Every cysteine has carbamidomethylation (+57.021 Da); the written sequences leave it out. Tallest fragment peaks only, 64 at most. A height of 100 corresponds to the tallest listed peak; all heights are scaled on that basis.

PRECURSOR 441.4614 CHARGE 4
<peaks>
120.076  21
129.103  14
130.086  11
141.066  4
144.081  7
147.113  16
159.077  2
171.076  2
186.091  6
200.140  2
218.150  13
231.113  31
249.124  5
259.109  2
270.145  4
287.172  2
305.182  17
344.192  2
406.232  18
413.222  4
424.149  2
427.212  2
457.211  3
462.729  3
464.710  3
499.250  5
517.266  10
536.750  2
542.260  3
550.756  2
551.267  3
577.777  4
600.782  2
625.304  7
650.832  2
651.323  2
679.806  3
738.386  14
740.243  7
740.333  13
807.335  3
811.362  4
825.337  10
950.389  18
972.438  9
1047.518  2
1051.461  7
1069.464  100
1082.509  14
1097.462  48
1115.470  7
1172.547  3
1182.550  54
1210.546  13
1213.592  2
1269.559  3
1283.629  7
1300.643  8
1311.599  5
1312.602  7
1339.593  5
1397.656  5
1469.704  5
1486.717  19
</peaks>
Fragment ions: 147.113 is y1, 218.150 is y2, 305.182 is y3, 406.232 is y4, 1213.592 is y11, 1300.643 is y12, 650.832 is y12^2, 1486.717 is y14, 129.103 is y1-H2O, 130.086 is y1-NH3, 200.140 is y2-H2O, 287.172 is y3-H2O, 457.211 is y8-NH3^2, 1082.509 is y10-H2O, 542.260 is y10-NH3^2, 1283.629 is y12-NH3, 1397.656 is y13-H2O, 1469.704 is y14-NH3, 259.109 is b2-H2O, 1339.593 is b12-H2O, 249.124 is a2
Shortlist:
- EFADSLGIPFLETSAK with a calcium ion in place of two protons (+37.947 Da) (unlocalised) (0.40)
Observed mass: 1761.816 Da

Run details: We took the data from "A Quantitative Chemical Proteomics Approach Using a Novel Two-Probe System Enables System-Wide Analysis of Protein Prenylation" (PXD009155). The study's record names Homo sapiens and Mus musculus. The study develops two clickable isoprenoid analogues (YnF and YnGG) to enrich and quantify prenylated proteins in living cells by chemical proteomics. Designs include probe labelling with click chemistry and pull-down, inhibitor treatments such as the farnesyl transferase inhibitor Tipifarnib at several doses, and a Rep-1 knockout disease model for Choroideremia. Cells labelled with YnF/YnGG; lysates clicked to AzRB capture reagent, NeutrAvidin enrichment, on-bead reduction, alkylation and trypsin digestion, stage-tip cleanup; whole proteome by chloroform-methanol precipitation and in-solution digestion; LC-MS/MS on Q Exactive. Proteins were subjected to digestion with trypsin. The instrument used was Q Exactive.